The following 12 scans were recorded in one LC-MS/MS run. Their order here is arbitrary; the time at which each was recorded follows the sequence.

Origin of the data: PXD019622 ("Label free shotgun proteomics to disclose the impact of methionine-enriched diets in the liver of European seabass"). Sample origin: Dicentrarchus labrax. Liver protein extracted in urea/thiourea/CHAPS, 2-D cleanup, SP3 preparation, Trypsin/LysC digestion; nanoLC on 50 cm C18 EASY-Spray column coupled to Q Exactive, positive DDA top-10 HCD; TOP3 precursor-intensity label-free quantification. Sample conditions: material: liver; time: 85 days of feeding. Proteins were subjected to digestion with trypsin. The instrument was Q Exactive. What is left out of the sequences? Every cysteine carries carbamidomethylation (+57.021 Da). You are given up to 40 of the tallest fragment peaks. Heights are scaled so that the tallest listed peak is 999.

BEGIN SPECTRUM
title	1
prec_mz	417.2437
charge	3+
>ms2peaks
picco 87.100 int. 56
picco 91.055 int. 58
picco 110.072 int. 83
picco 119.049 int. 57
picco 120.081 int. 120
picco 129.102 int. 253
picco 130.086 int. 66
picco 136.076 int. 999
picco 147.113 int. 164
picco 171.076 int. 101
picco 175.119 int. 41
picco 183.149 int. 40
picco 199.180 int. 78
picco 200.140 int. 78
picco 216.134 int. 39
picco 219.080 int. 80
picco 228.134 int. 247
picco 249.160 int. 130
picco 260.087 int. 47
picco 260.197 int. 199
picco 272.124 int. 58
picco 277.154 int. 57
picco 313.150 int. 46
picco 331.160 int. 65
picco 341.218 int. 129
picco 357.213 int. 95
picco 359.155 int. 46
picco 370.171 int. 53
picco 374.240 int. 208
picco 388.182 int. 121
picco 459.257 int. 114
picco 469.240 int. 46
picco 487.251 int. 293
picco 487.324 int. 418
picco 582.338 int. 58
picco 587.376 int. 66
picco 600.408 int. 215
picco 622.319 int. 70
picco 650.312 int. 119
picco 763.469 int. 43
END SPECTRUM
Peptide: KSDGVYIINLK
Confidence: 0.99
Peak identities: y1 (147.113) | y2 (260.197) | y3 (374.240) | y4 (487.324) | y5 (600.408) | y6 (763.469) | b2 (216.134) | b3 (331.160) | b4 (388.182) | b5 (487.251) | b6 (650.312) | y1-H2O (129.102) | y1-NH3 (130.086) | y3-NH3 (357.213) | b3-H2O (313.150) | b4-H2O (370.171) | b5-H2O (469.240) | a5 (459.257) | a6 (622.319) | IN-CO internal (200.140) | IN internal (228.134) | YI-CO internal (249.160) | SDG internal (260.087) | DGV internal (272.124) | YI internal (277.154) | IIN internal (341.218) | SDGV internal (359.155) | imm Y (136.076)
Retention time: 60.5 min

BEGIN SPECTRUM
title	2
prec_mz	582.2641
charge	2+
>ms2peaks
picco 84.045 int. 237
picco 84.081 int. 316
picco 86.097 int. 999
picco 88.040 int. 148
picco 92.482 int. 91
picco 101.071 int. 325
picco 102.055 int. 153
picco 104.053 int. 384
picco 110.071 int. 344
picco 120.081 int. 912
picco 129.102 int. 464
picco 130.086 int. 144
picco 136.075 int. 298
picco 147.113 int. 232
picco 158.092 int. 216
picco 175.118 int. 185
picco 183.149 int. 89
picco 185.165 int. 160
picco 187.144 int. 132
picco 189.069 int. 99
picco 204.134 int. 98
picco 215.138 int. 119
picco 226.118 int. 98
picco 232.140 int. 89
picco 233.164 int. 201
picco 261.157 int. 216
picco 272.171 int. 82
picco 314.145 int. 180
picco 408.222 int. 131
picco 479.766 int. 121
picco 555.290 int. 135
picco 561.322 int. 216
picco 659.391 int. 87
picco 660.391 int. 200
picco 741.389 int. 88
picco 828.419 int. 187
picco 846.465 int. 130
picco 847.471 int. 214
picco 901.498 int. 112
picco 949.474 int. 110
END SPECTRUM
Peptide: MGM[Oxidation]SSVFFNK
Confidence: 0.95
Peak identities: y1 (147.113) | y2 (261.157) | y3 (408.222) | y4 (555.290) | y6 (741.389) | y7 (828.419) | b2 (189.069) | y1-H2O (129.102) | y1-NH3 (130.086) | imm K-NH3 (84.081) | imm M (104.053) | imm F (120.081)
Retention time: 67.4 min

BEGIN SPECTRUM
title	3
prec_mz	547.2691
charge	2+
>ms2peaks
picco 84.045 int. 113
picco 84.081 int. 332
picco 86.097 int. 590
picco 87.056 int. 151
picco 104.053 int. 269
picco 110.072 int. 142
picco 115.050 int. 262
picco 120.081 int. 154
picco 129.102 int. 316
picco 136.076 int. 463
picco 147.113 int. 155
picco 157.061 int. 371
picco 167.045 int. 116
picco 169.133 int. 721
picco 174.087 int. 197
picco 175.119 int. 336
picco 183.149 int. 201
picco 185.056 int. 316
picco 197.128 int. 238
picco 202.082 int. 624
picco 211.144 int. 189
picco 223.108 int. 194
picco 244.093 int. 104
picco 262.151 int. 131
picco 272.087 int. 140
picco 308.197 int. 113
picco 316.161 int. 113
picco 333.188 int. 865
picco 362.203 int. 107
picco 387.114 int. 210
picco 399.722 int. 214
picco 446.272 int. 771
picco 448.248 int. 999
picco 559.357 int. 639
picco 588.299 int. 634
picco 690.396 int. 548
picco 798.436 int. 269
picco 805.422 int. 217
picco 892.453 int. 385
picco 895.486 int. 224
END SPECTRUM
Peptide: SNSDMLIGTR
Confidence: 0.99
Peak identities: y1 (175.119) | y3 (333.188) | y4 (446.272) | y5 (559.357) | y6 (690.396) | y7 (805.422) | y8 (892.453) | b2 (202.082) | y3-NH3 (316.161) | b2-NH3 (185.056) | b3-NH3 (272.087) | b4-NH3 (387.114) | a2 (174.087) | imm L/I (86.097) | imm N (87.056) | imm M (104.053)
Retention time: 44.9 min

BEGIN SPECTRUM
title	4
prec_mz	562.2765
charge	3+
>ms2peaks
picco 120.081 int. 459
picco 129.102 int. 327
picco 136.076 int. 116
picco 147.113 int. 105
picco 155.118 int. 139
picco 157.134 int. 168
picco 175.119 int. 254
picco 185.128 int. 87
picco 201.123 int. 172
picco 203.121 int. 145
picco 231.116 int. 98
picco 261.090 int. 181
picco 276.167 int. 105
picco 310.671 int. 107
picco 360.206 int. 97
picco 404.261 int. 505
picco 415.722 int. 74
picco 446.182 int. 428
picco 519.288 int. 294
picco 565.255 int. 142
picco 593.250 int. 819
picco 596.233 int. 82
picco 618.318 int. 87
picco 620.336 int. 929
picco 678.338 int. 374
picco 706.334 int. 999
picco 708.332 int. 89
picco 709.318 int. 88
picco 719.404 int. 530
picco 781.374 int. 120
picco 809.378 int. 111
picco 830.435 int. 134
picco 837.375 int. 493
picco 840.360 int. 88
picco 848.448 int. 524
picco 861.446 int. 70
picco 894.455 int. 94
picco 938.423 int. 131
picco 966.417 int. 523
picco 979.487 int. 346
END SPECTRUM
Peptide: RCEFIMEVTDKTR
Confidence: 0.99
Peak identities: y1 (175.119) | y2 (276.167) | y3 (404.261) | y4 (519.288) | y5 (620.336) | y5^2 (310.671) | y6 (719.404) | y6^2 (360.206) | y7 (848.448) | y8 (979.487) | b3 (446.182) | b4 (593.250) | b5 (706.334) | b6 (837.375) | b7 (966.417) | y7-H2O (830.435) | y7-H2O^2 (415.722) | a4 (565.255) | a5 (678.338) | a6 (809.378) | a7 (938.423) | VT internal (201.123) | ME internal (261.090) | imm F (120.081)
Retention time: 49.3 min

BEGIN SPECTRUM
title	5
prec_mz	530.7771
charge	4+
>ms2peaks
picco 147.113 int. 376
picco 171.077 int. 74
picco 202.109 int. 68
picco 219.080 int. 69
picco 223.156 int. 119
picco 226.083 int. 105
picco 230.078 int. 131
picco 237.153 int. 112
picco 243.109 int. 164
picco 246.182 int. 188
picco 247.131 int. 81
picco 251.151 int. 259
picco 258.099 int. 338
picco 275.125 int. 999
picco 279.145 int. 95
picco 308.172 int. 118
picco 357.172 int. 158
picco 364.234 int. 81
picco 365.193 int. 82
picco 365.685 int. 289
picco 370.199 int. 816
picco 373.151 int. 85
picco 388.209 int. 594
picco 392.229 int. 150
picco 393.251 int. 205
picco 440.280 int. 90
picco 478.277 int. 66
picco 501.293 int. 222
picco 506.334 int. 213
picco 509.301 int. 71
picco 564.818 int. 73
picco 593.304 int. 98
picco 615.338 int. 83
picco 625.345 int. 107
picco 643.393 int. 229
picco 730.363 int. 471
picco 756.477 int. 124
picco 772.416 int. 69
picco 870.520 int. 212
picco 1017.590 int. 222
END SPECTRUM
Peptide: HHILNDMNQFNLHLFVK
Confidence: 0.99
Peak identities: y1 (147.113) | y2 (246.182) | y3 (393.251) | y4 (506.334) | y5 (643.393) | y6 (756.477) | y7 (870.520) | y8 (1017.590) | y8^2 (509.301) | b2 (275.125) | b3 (388.209) | b4 (501.293) | b4^2 (251.151) | b5 (615.338) | b5^2 (308.172) | b6 (730.363) | b6^2 (365.685) | y9-NH3^2 (564.818) | b3-H2O (370.199) | b6-NH3^2 (357.172) | a2 (247.131) | ND internal (230.078) | NQ internal (243.109) | HIL internal (364.234) | NLH internal (365.193) | HILN internal (478.277)
Retention time: 97.0 min

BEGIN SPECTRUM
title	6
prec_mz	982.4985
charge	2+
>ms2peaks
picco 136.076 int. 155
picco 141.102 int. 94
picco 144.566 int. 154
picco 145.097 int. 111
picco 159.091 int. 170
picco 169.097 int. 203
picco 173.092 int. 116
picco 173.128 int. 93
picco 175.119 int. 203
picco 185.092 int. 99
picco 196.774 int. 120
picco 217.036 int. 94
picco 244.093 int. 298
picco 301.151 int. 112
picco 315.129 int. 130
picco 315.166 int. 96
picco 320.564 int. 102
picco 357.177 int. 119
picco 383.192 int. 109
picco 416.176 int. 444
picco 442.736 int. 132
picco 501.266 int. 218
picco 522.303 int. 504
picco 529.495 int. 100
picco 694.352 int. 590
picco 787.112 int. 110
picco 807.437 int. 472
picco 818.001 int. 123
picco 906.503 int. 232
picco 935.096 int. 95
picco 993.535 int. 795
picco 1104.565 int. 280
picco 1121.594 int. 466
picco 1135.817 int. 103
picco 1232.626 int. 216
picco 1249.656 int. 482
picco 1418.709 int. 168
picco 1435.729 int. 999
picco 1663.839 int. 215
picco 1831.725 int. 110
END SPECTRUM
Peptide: TAQDIWQQSVIGDYLAR
Confidence: 0.99
Peak identities: y1 (175.119) | y4 (522.303) | y6 (694.352) | y7 (807.437) | y8 (906.503) | y9 (993.535) | y10 (1121.594) | y11 (1249.656) | y12 (1435.729) | y14 (1663.839) | b2 (173.092) | b3 (301.151) | b4 (416.176) | y10-NH3 (1104.565) | y11-NH3 (1232.626) | y12-NH3 (1418.709) | a2 (145.097) | QD internal (244.093) | AQD internal (315.129) | QSV internal (315.166) | QDI internal (357.177) | imm Y (136.076) | imm W (159.091)
Retention time: 131.2 min

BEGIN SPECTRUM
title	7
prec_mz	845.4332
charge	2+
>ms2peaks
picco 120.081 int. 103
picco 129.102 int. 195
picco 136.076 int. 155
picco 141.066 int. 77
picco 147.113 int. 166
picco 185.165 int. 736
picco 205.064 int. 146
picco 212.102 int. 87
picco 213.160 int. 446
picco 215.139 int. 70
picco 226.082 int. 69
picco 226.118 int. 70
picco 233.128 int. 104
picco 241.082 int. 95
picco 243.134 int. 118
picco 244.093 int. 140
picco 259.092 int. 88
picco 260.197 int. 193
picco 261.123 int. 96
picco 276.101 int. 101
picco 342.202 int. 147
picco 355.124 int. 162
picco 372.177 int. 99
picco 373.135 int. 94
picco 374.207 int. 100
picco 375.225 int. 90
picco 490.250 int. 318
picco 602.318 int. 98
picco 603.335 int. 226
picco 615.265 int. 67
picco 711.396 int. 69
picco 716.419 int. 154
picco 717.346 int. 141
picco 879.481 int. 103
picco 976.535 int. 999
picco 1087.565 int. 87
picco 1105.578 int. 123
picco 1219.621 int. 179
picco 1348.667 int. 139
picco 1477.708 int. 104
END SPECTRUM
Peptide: VLEENEPYLIDDLK
Confidence: 0.99
Peak identities: y1 (147.113) | y2 (260.197) | y3 (375.225) | y4 (490.250) | y5 (603.335) | y6 (716.419) | y7 (879.481) | y8 (976.535) | y9 (1105.578) | y10 (1219.621) | y11 (1348.667) | y12 (1477.708) | b2 (213.160) | b3 (342.202) | y1-H2O (129.102) | y9-H2O (1087.565) | a2 (185.165) | LE-CO internal (215.139) | EN-H2O internal (226.082) | PY-CO internal (233.128) | EE-H2O internal (241.082) | LE internal (243.134) | EN internal (244.093) | EE internal (259.092) | PY internal (261.123) | EEN-H2O internal (355.124) | LEE internal (372.177) | EEN internal (373.135) | PYL internal (374.207) | PYLID internal (602.318) | PYLIDD internal (717.346) | imm Y (136.076)
Retention time: 103.4 min

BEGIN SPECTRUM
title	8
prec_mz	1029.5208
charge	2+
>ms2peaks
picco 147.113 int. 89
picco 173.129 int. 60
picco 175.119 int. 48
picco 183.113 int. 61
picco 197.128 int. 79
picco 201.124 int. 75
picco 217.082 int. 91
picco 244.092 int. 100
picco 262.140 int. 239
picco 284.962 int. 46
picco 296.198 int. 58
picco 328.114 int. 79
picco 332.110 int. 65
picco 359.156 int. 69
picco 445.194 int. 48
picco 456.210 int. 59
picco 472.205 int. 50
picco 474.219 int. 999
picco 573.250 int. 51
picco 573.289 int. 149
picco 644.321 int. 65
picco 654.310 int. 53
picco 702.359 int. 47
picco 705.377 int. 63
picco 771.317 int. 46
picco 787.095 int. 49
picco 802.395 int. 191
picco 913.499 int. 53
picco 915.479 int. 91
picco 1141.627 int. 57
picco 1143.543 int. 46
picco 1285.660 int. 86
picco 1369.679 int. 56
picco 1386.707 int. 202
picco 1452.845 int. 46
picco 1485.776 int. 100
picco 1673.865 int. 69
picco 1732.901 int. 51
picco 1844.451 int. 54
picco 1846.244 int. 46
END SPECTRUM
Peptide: LSEDQVTEQLLTQVPDDK
Confidence: 0.99
Peak identities: y1 (147.113) | y2 (262.140) | y4 (474.219) | y5 (573.289) | y7 (802.395) | y8 (915.479) | y11 (1285.660) | y12 (1386.707) | y13 (1485.776) | b2 (201.124) | b4 (445.194) | b5 (573.250) | b10 (1143.543) | y3-H2O (359.156) | y4-H2O (456.210) | y12-NH3 (1369.679) | b2-H2O (183.113) | b6-H2O (654.310) | a2 (173.129) | VP internal (197.128) | SE internal (217.082) | DQ internal (244.092) | PDD internal (328.114) | SED internal (332.110) | EDQV internal (472.205)
Retention time: 109.6 min

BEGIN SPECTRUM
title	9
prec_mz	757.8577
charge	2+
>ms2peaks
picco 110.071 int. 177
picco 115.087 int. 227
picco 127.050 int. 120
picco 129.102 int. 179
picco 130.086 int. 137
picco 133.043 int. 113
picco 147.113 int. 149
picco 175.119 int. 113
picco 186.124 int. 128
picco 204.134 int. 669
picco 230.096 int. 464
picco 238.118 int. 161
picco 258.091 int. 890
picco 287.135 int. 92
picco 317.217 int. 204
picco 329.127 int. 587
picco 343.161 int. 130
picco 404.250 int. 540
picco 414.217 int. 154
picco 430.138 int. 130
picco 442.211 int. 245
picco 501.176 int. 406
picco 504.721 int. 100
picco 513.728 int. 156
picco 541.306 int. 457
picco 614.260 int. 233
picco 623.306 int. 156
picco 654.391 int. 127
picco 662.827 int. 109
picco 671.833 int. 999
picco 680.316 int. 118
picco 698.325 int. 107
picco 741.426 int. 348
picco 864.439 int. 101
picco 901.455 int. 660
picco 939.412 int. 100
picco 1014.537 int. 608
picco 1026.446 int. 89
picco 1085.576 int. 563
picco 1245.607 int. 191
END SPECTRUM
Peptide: GDPCALCSLHSIGK
Confidence: 0.99
Peak identities: y1 (147.113) | y2 (204.134) | y3 (317.217) | y4 (404.250) | y5 (541.306) | y6 (654.391) | y7 (741.426) | y8 (901.455) | y9 (1014.537) | y10 (1085.576) | y11 (1245.607) | y11^2 (623.306) | y12^2 (671.833) | b4 (430.138) | b5 (501.176) | b6 (614.260) | y1-H2O (129.102) | y1-NH3 (130.086) | y2-H2O (186.124) | y12-H2O^2 (662.827) | PC-CO internal (230.096) | PC internal (258.091) | PCA internal (329.127) | PCAL internal (442.211) | imm H (110.071) | imm C(cam) (133.043)
Retention time: 50.8 min

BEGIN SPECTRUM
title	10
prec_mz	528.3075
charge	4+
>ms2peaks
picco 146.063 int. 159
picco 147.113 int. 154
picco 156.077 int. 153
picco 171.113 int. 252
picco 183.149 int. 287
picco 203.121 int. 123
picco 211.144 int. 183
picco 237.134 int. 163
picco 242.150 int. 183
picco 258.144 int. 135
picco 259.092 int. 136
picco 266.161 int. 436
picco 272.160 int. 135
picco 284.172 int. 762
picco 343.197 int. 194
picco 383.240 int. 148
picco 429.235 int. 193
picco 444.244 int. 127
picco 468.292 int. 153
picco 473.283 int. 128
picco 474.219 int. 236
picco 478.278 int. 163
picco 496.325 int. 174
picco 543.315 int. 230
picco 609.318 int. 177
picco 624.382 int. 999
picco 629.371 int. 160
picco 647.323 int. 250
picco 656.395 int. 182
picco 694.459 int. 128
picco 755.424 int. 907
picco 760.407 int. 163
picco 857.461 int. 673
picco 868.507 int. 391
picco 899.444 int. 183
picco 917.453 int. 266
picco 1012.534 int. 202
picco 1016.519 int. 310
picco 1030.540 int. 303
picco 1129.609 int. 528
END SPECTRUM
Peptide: IGSTDIKESVVIIMGALVHK
Confidence: 0.90
Peak identities: y1 (147.113) | y2 (284.172) | y3 (383.240) | y4 (496.325) | y6 (624.382) | y7 (755.424) | y8 (868.507) | b2 (171.113) | b3 (258.144) | b5 (474.219) | b10 (1030.540) | b11 (1129.609) | y2-H2O (266.161) | b10-H2O (1012.534) | VH internal (237.134) | GAL internal (242.150) | KESV internal (444.244)
Retention time: 138.9 min

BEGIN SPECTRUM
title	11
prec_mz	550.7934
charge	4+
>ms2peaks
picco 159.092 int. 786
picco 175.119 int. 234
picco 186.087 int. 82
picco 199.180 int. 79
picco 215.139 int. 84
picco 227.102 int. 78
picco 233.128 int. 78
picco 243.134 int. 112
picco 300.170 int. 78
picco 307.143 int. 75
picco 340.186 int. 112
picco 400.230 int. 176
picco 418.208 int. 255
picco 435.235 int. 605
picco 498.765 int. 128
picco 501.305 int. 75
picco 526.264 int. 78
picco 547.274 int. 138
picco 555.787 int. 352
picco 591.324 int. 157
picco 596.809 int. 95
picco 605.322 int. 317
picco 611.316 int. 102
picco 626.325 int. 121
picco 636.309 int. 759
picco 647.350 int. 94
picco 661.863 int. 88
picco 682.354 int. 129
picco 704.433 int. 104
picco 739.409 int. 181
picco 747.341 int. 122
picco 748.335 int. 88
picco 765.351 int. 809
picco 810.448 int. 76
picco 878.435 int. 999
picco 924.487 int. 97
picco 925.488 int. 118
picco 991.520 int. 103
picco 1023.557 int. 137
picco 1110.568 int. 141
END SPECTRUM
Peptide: RKDPELWANVLLESNPYR
Confidence: 0.99
Peak identities: y1 (175.119) | y3 (435.235) | y5 (636.309) | y6 (765.351) | y7 (878.435) | y8 (991.520) | b3 (400.230) | b5 (626.325) | b6 (739.409) | b7 (925.488) | b8^2 (498.765) | b9 (1110.568) | b9^2 (555.787) | b10^2 (605.322) | b11^2 (661.863) | y3-NH3 (418.208) | y6-H2O (747.341) | b9-NH3^2 (547.274) | b10-NH3^2 (596.809) | AN internal (186.087) | EL-CO internal (215.139) | PE internal (227.102) | EL internal (243.134) | LW internal (300.170) | PEL internal (340.186) | PELW internal (526.264) | imm W (159.092)
Retention time: 106.9 min

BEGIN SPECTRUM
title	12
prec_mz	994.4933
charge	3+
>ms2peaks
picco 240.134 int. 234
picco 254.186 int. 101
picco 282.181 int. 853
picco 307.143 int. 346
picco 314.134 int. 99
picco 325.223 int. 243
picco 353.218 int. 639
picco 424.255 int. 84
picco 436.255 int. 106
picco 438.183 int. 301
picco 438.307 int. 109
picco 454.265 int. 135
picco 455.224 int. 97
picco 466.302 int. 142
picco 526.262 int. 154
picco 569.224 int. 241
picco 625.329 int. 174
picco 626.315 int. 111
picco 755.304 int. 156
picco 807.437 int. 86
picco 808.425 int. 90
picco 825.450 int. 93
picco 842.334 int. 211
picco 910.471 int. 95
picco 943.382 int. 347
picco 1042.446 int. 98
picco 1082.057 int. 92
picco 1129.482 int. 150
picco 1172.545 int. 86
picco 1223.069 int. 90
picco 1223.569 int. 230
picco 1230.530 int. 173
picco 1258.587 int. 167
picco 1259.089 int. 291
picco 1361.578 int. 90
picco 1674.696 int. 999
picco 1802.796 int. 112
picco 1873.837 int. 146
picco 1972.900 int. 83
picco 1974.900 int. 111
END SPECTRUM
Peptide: IAPAIATGNTVVAKPSEMTSVTSWMMCK
Confidence: 0.99
Peak identities: y2 (307.143) | y3 (438.183) | y4 (569.224) | y5 (755.304) | y6 (842.334) | y7 (943.382) | y8 (1042.446) | y9 (1129.482) | y10 (1230.530) | y11 (1361.578) | y14 (1674.696) | y15 (1802.796) | y16 (1873.837) | y17 (1972.900) | y21^2 (1172.545) | y22^2 (1223.069) | y23^2 (1258.587) | b3 (282.181) | b4 (353.218) | b5 (466.302) | a3 (254.186) | a4 (325.223) | a5 (438.307) | APA internal (240.134) | PSE internal (314.134) | PAIAT internal (454.265) | y22^2 13C (1223.569) | y23^2 13C (1259.089)
Retention time: 114.5 min